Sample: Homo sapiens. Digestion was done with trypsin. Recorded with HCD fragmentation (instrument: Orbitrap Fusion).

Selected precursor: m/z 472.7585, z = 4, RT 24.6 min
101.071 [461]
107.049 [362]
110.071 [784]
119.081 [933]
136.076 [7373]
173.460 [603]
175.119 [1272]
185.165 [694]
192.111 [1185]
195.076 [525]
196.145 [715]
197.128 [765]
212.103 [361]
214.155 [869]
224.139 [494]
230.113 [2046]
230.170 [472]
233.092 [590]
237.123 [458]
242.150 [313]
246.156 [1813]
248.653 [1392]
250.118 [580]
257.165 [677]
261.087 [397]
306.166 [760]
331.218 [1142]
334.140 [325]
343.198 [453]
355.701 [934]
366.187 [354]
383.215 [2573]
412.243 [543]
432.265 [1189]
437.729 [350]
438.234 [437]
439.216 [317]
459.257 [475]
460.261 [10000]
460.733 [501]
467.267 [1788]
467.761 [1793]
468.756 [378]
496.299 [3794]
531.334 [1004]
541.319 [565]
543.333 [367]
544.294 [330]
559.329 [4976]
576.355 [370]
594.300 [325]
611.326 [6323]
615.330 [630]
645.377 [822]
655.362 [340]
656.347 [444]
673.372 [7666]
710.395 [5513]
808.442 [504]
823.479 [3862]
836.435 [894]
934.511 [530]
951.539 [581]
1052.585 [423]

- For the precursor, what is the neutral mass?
  Neutral mass: 1887.005 Da; formula: (m/z − 1.00728) × 4.

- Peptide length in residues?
  A total of 14 residues.

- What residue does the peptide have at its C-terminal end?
  Arginine, R.

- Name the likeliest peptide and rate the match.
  {"(+229.16)-TEVNYTQLVDLHAR": 0.99}

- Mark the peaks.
  175.119: y1, 246.156: y2, 383.215: y3, 192.111: y3++, 496.299: y4, 248.653: y4++, 611.326: y5, 306.166: y5++, 710.395: y6, 355.701: y6++, 823.479: y7, 412.243: y7++, 951.539: y8, 1052.585: y9, 331.218: b1, 460.261: b2, 559.329: b3, 673.372: b4, 836.435: b5, 366.187: y3-NH3, 594.300: y5-NH3, 934.511: y8-NH3, 467.267: y8-H2O++, 467.761: y8-NH3++, 541.319: b3-H2O, 655.362: b4-H2O, 656.347: b4-NH3, 432.265: a2, 531.334: a3, 645.377: a4, 808.442: a5, 212.103: int TQ-H2O, 214.155: int QL-CO, 230.113: int TQ, 242.150: int QL, 343.198: int TQL, 101.071: immonium Q, 110.071: immonium H, 136.076: immonium Y, 230.170: tag ion